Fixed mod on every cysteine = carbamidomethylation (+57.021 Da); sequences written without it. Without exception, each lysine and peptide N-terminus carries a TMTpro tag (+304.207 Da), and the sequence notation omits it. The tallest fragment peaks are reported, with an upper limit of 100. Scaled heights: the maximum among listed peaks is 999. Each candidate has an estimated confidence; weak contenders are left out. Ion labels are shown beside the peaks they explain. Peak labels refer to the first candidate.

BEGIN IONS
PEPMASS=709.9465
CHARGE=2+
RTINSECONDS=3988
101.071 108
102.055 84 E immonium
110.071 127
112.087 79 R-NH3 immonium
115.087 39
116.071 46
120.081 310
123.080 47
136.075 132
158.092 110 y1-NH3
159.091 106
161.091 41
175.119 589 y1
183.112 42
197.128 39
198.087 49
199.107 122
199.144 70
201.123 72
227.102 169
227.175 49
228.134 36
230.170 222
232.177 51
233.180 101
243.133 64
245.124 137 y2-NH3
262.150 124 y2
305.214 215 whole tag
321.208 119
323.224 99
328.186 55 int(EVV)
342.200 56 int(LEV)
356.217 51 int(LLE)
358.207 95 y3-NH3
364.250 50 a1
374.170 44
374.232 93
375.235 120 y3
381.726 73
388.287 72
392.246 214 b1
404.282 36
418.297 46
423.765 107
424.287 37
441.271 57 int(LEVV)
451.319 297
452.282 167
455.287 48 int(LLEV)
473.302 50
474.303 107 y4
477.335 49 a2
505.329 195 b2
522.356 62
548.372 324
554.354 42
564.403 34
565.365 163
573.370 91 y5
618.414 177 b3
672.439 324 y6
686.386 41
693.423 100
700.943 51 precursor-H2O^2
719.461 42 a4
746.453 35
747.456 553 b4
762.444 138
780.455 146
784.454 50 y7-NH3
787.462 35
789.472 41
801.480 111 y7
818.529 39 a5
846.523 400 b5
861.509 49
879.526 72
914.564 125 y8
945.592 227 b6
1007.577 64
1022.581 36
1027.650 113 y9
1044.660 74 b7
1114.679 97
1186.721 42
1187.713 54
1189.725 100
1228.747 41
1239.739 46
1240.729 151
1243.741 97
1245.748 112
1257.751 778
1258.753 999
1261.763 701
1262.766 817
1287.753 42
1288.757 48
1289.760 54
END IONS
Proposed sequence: SLLEVVVLSR
Confidence: 99%
Modified residues: only the fixed ones
Monoisotopic mass: 1417.8829 Da
Mass error: -3.1 ppm
Share of listed intensity explained: 35%
From protein: CCR4-NOT transcription complex subunit 1 (CNOT1, A5YKK6)
Location: 1641-1650
Precursor neutral mass: 1417.878 Da
Order not fixed by the main ion series: none

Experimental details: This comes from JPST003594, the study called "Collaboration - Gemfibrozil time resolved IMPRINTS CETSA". The sample material stems from Homo sapiens. Conditions of this sample: strain: PC3; fraction: 18. Protease: trypsin. Recorded with HCD fragmentation (instrument: Q Exactive).